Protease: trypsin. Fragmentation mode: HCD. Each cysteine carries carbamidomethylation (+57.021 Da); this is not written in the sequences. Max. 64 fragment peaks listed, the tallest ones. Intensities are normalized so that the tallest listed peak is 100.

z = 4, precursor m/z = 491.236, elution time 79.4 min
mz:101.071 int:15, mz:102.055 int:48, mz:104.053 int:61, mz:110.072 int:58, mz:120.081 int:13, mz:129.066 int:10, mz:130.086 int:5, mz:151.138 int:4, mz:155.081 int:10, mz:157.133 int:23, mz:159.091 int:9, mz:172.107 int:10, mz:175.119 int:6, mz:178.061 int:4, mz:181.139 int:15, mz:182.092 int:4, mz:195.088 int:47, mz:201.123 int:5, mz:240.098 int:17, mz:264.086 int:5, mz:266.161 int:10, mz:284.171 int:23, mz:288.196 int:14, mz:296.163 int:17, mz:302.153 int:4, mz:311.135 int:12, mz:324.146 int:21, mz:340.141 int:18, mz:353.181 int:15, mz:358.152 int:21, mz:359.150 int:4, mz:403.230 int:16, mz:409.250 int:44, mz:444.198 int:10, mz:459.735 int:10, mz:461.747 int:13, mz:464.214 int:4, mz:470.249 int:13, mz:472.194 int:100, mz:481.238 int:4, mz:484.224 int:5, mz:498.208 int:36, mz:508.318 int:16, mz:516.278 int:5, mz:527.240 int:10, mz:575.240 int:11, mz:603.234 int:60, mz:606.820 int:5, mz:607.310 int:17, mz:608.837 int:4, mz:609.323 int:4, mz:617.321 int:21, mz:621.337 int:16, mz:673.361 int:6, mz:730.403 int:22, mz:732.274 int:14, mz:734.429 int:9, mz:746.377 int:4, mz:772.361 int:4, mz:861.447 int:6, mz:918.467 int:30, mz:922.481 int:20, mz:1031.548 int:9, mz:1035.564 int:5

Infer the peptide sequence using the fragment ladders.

The precursor, m/z 491.236 with charge state 4+, has neutral mass 1960.915 Da.

y ions: C-terminus first, starting mass water plus a proton (19.018):
y2 284.171: +265.153 = a gap that could be H + K
y3 470.249: +186.078 = W
y4 617.321: +147.072 = F
y5 730.403: +113.082 = L/I
y6 861.447: +131.044 = M
y7 918.467: +57.020 = G
y8 1031.548: +113.081 = L/I
Final y -> MH+: 930.37 = a stretch that the mass alone does not identify

b series, reading in from the N-terminus, initial value a proton (1.007):
b2 195.088: +194.081 = a gap that could be G + H
b3 358.152: +163.064 = Y
b4 472.194: +114.042 = N
b5 603.234: +131.040 = M
b6 732.274: +129.040 = E

Given the precursor mass, the b ion at 732.274 and the y ion at 1031.548 break bonds that are 199.11 apart: a gap that could be A + Q

Together the steps give {194.081}YNME{199.11}LGMLFW{265.153}, with each open stretch written as its mass. Any L could be I.

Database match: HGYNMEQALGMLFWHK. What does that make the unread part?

The gap of 194.081 is HG, calculated 194.080.
The gap of 199.11 is QA, calculated 199.096.
The gap of 265.153 is HK, calculated 265.154.
Peptide mass: 1960.908 Da (calculated).

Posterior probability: 99%
Fragment annotation: 101.071 (Q immonium), 102.055 (E immonium), 104.053 (M immonium), 110.072 (H immonium), 120.081 (F immonium), 130.086 (y1-NH3), 159.091 (W immonium), 195.088 (b2), 266.161 (y2-H2O), 284.171 (y2), 302.153 (internal-LGM), 324.146 (internal-WH), 340.141 (b3-H2O), 358.152 (b3), 444.198 (a4), 459.735 (y7++), 470.249 (y3), 472.194 (b4), 516.278 (y8++), 575.240 (a5), 603.234 (b5), 607.310 (y10-NH3++), 617.321 (y4), 730.403 (y5), 732.274 (b6), 861.447 (y6), 918.467 (y7), 1031.548 (y8)